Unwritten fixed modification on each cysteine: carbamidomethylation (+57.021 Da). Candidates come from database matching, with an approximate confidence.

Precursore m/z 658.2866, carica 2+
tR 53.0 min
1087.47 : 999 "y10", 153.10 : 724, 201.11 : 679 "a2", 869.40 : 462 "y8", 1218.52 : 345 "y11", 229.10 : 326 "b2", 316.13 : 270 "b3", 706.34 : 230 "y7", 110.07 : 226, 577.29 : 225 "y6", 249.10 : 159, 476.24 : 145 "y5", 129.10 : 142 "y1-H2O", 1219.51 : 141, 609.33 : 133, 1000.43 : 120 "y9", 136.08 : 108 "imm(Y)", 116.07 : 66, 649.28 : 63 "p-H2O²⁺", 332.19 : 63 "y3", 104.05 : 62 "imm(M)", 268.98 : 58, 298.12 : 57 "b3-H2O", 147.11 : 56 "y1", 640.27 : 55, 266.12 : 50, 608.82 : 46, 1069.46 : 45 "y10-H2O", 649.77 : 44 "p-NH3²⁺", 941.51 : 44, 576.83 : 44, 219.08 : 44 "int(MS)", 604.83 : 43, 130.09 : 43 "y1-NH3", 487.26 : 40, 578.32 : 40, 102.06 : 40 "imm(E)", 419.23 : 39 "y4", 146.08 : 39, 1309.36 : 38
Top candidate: PMSMYETGSGQK, almost certain, 99%
Mods: none
Calculated monoisotopic mass: 1314.5584 Da
Precursor mass error: +0.2 ppm
Backbone bonds with an ion: 10 of 11
Protein: ARF GTPase-activating protein GIT2 (GIT2, Q14161)
Position in protein: 512-523
Protein's organism: Homo sapiens
Precursor neutral mass: 1314.559 Da

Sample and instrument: The sample under study is from Homo sapiens. Experimental condition: material: cultured cells; method: SILAC triplex (light, medium, heavy), Q Exactive HCD DDA; mixed cell types: embryonic stem cells, embryonic stem cell-derived MSC, bone marrow-derived MSC; extract: cytosolic protein fraction; fraction: 7. The proteins had been digested by trypsin. The data were collected using HCD fragmentation.